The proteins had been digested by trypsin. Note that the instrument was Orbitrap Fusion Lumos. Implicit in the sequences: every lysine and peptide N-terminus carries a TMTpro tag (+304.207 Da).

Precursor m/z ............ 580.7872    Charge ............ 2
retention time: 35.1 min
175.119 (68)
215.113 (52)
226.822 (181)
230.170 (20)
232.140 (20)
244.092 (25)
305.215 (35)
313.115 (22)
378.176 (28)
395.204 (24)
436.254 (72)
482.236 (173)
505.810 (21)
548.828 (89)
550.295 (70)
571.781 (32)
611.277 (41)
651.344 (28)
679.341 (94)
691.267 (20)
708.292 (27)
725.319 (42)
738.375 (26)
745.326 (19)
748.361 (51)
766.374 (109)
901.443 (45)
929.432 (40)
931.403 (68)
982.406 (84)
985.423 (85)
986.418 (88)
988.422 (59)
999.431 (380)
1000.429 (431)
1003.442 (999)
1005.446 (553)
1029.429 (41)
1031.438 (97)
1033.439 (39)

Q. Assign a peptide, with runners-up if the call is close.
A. MNQ[Deamidated]SYGR 0.99

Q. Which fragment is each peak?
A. y1 175.12, y2-NH3 215.11, y2 232.14, whole tag 305.22, y3-NH3 378.18, y3 395.20, b1 436.25, y4 482.24, b2 550.30, p-H2O^2+ 571.78, y5 611.28, a3 651.34, b3 679.34, y6-NH3 708.29, y6 725.32, a4 738.38, b4-H2O 748.36, b4 766.37, a5 901.44, b5 929.43

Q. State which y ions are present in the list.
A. y1, y2, y3, y4, y5 and y6.

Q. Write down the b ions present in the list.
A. b1, b2, b3, b4 and b5.

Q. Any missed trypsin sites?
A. Zero.